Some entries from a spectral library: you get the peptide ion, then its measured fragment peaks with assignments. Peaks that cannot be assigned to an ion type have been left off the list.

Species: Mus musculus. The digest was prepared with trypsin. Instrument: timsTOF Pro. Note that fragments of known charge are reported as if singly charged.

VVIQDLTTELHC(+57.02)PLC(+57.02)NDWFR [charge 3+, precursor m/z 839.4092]
357.181 6 int(IQD)
508.260 5 y3
823.876 6 y12++
870.489 5 b8
924.919 15 y14++
1030.449 8 y16-NH3++
1107.510 9 y8
1404.598 9 y10
1517.669 25 y11
1961.920 29 y15
2076.938 100 y16
2204.995 73 y17
2301.036 9 y18-NH3
2318.088 86 y18
Assignment confidence: almost certain